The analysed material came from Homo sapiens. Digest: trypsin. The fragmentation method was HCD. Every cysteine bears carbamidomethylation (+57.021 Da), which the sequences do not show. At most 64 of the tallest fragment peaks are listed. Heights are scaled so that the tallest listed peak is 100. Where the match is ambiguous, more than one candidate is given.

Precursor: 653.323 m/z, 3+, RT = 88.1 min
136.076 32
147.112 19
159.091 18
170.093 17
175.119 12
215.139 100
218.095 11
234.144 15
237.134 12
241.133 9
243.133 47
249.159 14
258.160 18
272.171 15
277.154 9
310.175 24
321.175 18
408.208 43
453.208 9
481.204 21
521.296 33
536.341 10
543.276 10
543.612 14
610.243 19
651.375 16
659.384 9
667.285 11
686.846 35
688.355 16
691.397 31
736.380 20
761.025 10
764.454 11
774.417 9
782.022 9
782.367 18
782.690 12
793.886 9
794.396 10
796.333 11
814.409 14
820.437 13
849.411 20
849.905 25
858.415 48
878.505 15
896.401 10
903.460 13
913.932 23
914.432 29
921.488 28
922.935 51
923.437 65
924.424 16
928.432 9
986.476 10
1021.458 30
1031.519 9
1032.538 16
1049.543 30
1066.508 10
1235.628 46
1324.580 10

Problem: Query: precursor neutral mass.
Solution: That works out to 1956.947 Da: (m/z − 1.00728) × 3.

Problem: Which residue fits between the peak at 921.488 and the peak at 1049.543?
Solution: The observed gap, 128.055, agrees with the residue mass of glutamine (Q), 128.059.

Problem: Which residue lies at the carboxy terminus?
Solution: That is lysine (K).

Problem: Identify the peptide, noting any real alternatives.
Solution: IEEDVHWQTEGIISSSK
Est. probability: 99%
Other candidates: nothing close

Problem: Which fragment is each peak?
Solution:
m/z 147.11: y1
m/z 234.14: y2
m/z 321.18: y3
m/z 408.21: y4
m/z 521.30: y5
m/z 691.40: y7
m/z 820.44: y8
m/z 921.49: y9
m/z 1049.54: y10
m/z 1235.63: y11
m/z 686.85: y12²⁺
m/z 736.38: y13²⁺
m/z 793.89: y14²⁺
m/z 858.42: y15²⁺
m/z 922.94: y16²⁺
m/z 243.13: b2
m/z 1324.58: b11
m/z 849.41: y15-H2O²⁺
m/z 849.91: y15-NH3²⁺
m/z 913.93: y16-H2O²⁺
m/z 215.14: a2
m/z 237.13: int VH
m/z 481.20: int EDVH
m/z 159.09: imm(W)
m/z 914.43: y16-H2O²⁺ iso1
m/z 923.44: y16²⁺ iso1